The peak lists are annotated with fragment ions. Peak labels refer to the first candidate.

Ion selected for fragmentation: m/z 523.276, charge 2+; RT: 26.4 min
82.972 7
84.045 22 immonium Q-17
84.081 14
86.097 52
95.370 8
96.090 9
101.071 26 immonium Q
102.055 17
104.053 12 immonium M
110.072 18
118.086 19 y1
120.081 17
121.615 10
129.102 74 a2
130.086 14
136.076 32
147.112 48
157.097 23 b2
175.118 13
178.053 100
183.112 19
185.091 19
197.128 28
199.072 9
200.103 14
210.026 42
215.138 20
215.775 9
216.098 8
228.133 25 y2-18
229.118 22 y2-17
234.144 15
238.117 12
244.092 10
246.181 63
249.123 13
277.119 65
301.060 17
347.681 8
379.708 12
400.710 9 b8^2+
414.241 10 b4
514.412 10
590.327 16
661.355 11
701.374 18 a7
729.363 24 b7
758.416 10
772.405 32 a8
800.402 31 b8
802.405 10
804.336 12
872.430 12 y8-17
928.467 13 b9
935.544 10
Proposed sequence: GVTRPSMAQV
How sure: 98%
Chemical formula: C43H76N14O14S
Monoisotopic mass: 1044.5386 Da
Intensity explained: 31%
Backbone bonds with an ion: 5 of 9
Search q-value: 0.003
Source protein: MARVEL domain-containing protein (ASPBRDRAFT_33788, A0A1L9U8J0)
Location: 166-175
Organism: Aspergillus brasiliensis
Neutral mass: 1044.537 Da
Order taken from the database: G1-V2, T3-R4, P5-M7

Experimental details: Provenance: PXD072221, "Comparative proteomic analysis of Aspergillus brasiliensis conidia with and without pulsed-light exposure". Sample source (organism): Aspergillus brasiliensis CBS 101740. The sample: strain: CBS 101740; material: conidia; treatment: pulsed light; dose: 1.24 J/cm2. The protein sample was treated with trypsin for digestion. Data were collected on Q Exactive HF.